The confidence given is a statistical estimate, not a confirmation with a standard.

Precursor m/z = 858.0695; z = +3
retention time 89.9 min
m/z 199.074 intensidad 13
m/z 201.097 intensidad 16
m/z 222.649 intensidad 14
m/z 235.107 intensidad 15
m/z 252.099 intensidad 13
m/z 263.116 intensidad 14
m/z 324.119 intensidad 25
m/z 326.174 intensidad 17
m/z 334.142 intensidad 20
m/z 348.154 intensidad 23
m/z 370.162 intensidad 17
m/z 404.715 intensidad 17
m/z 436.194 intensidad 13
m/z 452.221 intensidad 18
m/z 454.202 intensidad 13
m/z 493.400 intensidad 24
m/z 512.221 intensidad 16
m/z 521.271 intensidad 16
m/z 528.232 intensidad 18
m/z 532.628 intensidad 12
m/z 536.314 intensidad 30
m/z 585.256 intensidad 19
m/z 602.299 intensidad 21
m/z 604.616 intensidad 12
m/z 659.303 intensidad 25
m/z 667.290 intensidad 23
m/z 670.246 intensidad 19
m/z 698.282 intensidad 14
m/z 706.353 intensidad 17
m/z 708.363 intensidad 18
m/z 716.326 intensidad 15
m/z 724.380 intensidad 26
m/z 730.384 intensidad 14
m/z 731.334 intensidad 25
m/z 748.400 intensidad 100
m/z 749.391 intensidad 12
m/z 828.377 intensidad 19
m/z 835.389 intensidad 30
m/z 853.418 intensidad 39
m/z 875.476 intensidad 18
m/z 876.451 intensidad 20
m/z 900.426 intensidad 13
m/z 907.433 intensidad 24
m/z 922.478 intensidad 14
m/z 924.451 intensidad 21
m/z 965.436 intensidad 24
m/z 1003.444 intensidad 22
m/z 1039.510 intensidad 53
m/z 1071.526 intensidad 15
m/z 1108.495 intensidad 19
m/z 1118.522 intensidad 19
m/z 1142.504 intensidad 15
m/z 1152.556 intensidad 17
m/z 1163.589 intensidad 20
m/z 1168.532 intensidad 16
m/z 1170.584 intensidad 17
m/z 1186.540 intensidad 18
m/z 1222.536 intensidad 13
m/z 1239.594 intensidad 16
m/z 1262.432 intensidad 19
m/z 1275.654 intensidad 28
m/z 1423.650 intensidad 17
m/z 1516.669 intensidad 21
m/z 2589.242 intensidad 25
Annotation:
m/z 326.174: y5++
m/z 334.142: int(AFD)
m/z 454.202: b5-NH3
m/z 528.232: b6
m/z 536.314: y4
m/z 706.353: b8-H2O
m/z 724.380: b8
m/z 730.384: y6-H2O
m/z 748.400: y6
m/z 835.389: b9-H2O
m/z 853.418: b9
m/z 876.451: y7
m/z 907.433: b10-NH3
m/z 924.451: b10
m/z 965.436: y16-H2O++
m/z 1039.510: y8
m/z 1071.526: b11
m/z 1168.532: y9
m/z 1186.540: b12
m/z 1239.594: y10
m/z 1516.669: b15-NH3
Top candidate: ANTPSGPVEAFDFAEYQPDLFEK
Estimated probability: 0.99
Lower-ranked matches: n/a
Mods: none | Molecular formula: C118H166N26O39 | Calculated monoisotopic mass: 2571.1805 Da | Mass error: +2.4 ppm | Intensity explained: 42% | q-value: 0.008 | Observed mass: 2571.187 Da | Peptide ends: one end was not made by the enzyme

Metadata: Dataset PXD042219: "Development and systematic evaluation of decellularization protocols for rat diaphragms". The specimen is from Rattus norvegicus. Cleaved with trypsin. Instrument of acquisition: impact II.